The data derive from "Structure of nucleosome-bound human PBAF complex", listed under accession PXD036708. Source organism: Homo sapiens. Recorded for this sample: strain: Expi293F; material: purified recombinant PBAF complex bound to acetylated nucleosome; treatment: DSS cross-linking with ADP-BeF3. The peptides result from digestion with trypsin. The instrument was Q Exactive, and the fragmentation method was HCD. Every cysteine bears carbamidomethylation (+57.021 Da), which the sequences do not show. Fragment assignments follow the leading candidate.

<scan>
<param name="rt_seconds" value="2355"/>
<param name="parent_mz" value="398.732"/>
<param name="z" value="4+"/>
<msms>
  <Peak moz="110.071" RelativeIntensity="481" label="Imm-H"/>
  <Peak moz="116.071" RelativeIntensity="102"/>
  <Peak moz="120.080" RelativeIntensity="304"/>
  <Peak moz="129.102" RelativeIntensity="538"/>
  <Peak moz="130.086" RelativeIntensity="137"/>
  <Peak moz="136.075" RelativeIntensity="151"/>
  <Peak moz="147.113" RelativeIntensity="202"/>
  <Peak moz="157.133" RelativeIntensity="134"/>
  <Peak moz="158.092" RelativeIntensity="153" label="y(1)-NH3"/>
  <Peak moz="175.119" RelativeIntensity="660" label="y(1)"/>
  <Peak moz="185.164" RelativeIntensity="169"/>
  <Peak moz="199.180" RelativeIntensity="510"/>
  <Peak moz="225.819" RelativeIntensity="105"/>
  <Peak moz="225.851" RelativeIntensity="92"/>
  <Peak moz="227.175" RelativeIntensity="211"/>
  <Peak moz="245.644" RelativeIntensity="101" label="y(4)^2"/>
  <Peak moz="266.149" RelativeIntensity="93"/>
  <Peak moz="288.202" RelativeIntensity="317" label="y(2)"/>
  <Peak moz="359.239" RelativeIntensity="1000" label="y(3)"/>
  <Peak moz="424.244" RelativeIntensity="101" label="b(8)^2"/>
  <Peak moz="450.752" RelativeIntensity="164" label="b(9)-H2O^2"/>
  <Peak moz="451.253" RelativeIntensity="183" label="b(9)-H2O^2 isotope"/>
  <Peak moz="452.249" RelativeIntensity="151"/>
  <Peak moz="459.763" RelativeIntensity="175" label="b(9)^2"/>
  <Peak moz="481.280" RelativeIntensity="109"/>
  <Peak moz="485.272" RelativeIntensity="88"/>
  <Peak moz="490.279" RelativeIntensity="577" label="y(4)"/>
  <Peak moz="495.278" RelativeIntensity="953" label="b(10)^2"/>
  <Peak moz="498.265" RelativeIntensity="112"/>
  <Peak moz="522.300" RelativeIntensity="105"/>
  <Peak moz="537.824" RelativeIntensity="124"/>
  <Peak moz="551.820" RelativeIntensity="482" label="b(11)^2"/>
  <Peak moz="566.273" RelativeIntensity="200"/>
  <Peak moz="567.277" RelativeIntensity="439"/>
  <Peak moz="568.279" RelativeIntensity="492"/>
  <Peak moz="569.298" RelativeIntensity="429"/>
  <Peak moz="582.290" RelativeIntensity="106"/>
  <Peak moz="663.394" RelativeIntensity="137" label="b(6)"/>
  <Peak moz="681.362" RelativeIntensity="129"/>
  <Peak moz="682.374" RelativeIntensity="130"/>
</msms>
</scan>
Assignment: KAIVNHPSAALMALR
Match confidence: 0.99
Modified residues: none; Formula: C70H122N22O18S; Calculated mass: 1590.9028 Da; Matched intensity: 51%; Cleavages seen: 8 of 14; Source protein: AT-rich interactive domain-containing protein 2 (ARID2, Q68CP9); Residues: 1731-1745; Organism: Homo sapiens; Cleavage: one end was not made by the enzyme; Order not fixed by the main ion series: K1-H6, P7-S8